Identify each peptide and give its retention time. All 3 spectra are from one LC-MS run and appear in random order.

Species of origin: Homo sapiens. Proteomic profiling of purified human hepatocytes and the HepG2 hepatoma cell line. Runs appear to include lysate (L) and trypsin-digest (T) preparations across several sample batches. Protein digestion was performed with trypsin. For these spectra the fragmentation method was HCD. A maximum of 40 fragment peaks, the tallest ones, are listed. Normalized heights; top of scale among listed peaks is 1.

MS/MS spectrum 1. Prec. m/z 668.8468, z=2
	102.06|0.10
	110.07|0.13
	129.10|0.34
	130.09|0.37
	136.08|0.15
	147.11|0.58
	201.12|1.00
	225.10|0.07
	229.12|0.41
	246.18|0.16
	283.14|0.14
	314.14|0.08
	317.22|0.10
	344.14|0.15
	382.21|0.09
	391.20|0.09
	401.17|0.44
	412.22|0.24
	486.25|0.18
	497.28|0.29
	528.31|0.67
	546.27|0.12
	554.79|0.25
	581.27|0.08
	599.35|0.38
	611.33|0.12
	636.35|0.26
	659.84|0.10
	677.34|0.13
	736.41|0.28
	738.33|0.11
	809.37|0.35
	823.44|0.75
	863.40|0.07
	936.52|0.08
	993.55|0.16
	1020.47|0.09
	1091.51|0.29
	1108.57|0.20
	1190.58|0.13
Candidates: {"N[Deamidated]LDGISHAPNAVK": 0.99}
Peak assignments:
m/z 201.12: a2
m/z 823.44: y8
m/z 528.31: y5
m/z 147.11: y1
m/z 401.17: b4
m/z 229.12: b2
m/z 599.35: y6
m/z 130.09: y1-NH3
m/z 809.37: b8
m/z 129.10: y1-H2O
m/z 497.28: y10++
m/z 1091.51: b11
m/z 736.41: y7
m/z 554.79: y11++
m/z 412.22: y8++
m/z 1108.57: y11
m/z 246.18: y2
m/z 993.55: y10
m/z 344.14: b3
m/z 283.14: int(APN)
m/z 1190.58: b12
m/z 110.07: immonium H
m/z 611.33: y12++
m/z 659.84: precursor-H2O++
m/z 317.22: y3
m/z 382.21: int(PNAV)
m/z 1020.47: b10
m/z 936.52: y9
m/z 225.10: int(SH)
RT (min): 28.0

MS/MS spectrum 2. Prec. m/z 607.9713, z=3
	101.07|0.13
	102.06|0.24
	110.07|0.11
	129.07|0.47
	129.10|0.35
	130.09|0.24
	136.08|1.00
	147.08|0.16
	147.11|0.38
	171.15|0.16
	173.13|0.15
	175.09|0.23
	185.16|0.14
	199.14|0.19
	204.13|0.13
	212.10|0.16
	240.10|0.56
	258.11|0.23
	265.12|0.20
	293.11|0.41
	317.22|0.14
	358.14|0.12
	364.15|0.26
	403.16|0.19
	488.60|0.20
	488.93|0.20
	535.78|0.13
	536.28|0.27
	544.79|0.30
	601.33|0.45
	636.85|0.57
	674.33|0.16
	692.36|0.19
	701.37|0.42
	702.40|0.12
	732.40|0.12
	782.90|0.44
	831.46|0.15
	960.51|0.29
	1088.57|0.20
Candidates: {"EQYEALQEETRVAQK": 0.99}
Peak assignments:
m/z 136.08: immonium Y
m/z 636.85: y11++
m/z 240.10: b2-H2O
m/z 601.33: y10++
m/z 782.90: y13++
m/z 701.37: y12++
m/z 293.11: int(YE)
m/z 147.11: y1
m/z 129.10: y1-H2O
m/z 544.79: y9++
m/z 960.51: y8
m/z 536.28: y9-NH3++
m/z 364.15: int(YEA)
m/z 102.06: a1
m/z 130.09: y1-NH3
m/z 258.11: b2
m/z 1088.57: y9
m/z 265.12: int(YE-CO)
m/z 403.16: b3-H2O
m/z 692.36: y12-H2O++
m/z 831.46: y7
m/z 101.07: immonium Q
m/z 535.78: y9-H2O++
RT (min): 33.8

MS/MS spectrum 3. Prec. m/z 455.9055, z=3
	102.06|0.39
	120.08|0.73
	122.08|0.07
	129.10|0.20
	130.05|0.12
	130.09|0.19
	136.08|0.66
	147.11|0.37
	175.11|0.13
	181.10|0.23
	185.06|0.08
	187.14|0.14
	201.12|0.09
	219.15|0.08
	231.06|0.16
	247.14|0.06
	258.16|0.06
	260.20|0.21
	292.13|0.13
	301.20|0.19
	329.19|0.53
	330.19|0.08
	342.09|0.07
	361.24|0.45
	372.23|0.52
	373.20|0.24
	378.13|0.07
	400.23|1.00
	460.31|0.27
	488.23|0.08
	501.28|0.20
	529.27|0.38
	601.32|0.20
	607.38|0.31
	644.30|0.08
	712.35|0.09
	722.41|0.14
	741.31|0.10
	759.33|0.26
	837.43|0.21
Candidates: {"RTAAEN[Deamidated]DFVTLK": 0.99}
Peak assignments:
m/z 400.23: b4
m/z 120.08: immonium F
m/z 329.19: b3
m/z 372.23: a4
m/z 361.24: y3
m/z 102.06: immonium E
m/z 529.27: b5
m/z 147.11: y1
m/z 607.38: y5
m/z 460.31: y4
m/z 759.33: b7
m/z 260.20: y2
m/z 837.43: y7
m/z 501.28: a5
m/z 129.10: y1-H2O
m/z 130.09: y1-NH3
m/z 301.20: a3
m/z 231.06: int(N[Deamidated]D)
m/z 722.41: y6
m/z 741.31: b7-H2O
m/z 201.12: int(VT)
m/z 219.15: int(FV-CO)
m/z 644.30: b6
m/z 378.13: int(N[Deamidated]DF)
m/z 258.16: b2
m/z 247.14: int(FV)
RT (min): 31.7